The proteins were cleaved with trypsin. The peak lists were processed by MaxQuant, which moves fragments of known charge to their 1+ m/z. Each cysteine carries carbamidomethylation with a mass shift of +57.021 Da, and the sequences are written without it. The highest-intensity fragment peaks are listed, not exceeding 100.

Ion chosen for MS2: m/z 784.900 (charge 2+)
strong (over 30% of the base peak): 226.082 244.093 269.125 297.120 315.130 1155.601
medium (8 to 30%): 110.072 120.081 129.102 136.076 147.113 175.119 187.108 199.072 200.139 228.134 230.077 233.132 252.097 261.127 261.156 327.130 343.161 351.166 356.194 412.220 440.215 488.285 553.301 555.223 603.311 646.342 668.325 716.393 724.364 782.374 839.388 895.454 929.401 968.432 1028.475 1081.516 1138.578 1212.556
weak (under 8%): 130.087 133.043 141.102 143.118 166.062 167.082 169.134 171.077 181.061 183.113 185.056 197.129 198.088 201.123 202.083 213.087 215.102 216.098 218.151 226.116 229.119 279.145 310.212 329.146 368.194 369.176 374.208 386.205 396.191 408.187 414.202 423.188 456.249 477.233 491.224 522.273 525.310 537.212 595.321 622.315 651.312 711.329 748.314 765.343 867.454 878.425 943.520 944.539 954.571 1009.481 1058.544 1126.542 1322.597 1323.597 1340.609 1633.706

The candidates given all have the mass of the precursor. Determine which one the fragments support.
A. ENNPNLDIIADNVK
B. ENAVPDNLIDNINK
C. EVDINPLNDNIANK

Selected: B, ENAVPDNLIDNINK. Matched b and y ion counts: 3 for A, 12 for B and 5 for C.

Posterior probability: 99%
Peak identities:
ion	m/z
b3	315.130
b3-H2O	297.120
y10	1155.601
b2	244.093
b2-H2O	226.082
int PDNL	440.215
int NL-CO	200.139
y5	603.311
int PDN	327.130
int DN	230.077
y4	488.285
b10	1081.516
y1-H2O	129.102
y2	261.156
int PDNLID	668.325
int NL	228.134
y1	147.113
y6	716.393
int DNL	343.161
int PDNLI	553.301
y10-NH3	1138.578
a4	386.205
y8	943.520
y1-NH3	130.087
a2	216.098
int PD	213.087
int VP-CO	169.134
int ID-CO	201.123
b4	414.202
y9	1058.544
int ID	229.119
int DN-CO	202.083
int DNLI	456.249
b4-H2O	396.191
int VP	197.129